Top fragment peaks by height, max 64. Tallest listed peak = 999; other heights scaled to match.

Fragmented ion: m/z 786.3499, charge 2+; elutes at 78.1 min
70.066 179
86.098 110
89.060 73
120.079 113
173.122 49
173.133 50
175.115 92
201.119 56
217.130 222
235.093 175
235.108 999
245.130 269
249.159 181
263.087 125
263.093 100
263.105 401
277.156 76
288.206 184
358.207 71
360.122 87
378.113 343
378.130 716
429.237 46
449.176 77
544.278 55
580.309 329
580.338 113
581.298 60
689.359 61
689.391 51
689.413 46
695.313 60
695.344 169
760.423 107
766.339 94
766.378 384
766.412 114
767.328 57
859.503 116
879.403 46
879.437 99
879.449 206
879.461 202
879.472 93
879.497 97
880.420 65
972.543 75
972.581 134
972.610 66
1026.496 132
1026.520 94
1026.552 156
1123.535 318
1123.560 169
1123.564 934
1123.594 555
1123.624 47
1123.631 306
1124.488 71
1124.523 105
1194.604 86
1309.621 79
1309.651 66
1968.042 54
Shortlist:
1) DFDAPFLADYELR | 0.99
Modified residues: none | Formula: C73H102N16O23 | Precursor error: -28.7 ppm | Explained intensity: 51% | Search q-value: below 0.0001 | Source protein: NrdI family protein (Lreu_1762, A5VMC7) | Location: 121-133 | Species: Limosilactobacillus reuteri | Order taken from the database: D1-F2, Y10-E11
Peak annotations: immonium P 70.066, immonium L/I 86.098, immonium F 120.079, y1+ 175.115, a2+ 235.108, internal PF 245.130, b2+ 263.105, y2+ 288.206, b3-H2O+ 360.122, b3+ 378.130, b4+ 449.176, internal PFLAD 544.278, y4+ 580.309, y5+ 695.344, y6+ 766.378, y7+ 879.461, y8+ 1026.520, y9+ 1123.564, y10+ 1194.604, y11+ 1309.651

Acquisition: Recorded for this sample: organism: Lactobacillus reuteri; strain: ATCC 23272; material: cell pellet; time: 60 h growth; medium: MRS broth, anaerobic. Enzymatic digestion was performed using trypsin. Instrument = TripleTOF 5600.